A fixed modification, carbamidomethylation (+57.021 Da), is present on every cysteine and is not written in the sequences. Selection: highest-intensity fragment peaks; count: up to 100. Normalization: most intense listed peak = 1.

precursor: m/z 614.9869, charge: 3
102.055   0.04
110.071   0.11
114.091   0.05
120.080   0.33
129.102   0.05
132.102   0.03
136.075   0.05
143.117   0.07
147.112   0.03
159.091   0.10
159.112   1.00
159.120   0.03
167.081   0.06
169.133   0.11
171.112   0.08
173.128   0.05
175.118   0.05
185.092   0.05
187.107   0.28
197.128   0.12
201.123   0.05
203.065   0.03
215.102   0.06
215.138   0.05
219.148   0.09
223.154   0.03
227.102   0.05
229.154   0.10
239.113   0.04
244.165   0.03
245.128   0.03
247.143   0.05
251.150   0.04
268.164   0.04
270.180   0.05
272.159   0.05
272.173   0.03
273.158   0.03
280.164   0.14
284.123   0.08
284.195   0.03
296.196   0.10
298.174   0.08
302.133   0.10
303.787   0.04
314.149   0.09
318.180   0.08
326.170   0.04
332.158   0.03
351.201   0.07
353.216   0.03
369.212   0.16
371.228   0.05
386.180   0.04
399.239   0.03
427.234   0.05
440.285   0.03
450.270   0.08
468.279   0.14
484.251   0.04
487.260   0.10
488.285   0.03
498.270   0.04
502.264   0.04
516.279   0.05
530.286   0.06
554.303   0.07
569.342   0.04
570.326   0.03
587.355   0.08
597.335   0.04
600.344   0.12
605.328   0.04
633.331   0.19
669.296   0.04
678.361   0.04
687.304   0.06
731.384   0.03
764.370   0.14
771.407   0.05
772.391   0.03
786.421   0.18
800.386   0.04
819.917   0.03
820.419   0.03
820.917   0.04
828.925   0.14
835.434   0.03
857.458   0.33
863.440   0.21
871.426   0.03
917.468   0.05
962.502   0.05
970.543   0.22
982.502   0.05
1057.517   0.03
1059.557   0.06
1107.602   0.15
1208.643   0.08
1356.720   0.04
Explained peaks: y1 at 175.12 | y2 at 272.17 | y4 at 487.26 | y5 at 600.34 | y6 at 786.42 | y7 at 857.46 | y8 at 970.54 | y9 at 1107.60 | y9^2 at 554.30 | y10 at 1208.64 | y11^2 at 678.36 | y13^2 at 771.41 | y14^2 at 828.93 | b2 at 187.11 | b3 at 302.13 | b10 at 1057.52 | y14-H2O^2 at 819.92 | y14-NH3^2 at 820.42 | b3-H2O at 284.12 | a2 at 159.11 | internal-DS at 203.07 | internal-VD at 215.10 | internal-VF-CO at 219.15 | internal-HL-CO at 223.15 | internal-TH at 239.11 | internal-VF at 247.14 | internal-HL at 251.15 | internal-FTH at 386.18 | immonium H at 110.07 | immonium F at 120.08 | immonium W at 159.09 | y14-NH3^2 iso1 at 820.92
Top candidate: SVDSVFTHLAWINTPR (secure, 99%)
Modified residues: none
Molecular formula: C84H127N23O24
Monoisotopic mass: 1841.9424 Da
Error: -1.9 ppm
Bonds covered: 12 of 15
Observed mass: 1841.939 Da
Peptide ends: one end was not made by the enzyme

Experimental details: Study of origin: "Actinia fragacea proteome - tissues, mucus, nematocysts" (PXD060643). The biological material was derived from Actinia fragacea. The sample: extract: SDT buffer protein extract, trypsin digest. The protein sample was treated with trypsin for digestion. Fragmentation: HCD; instrument: Q Exactive HF.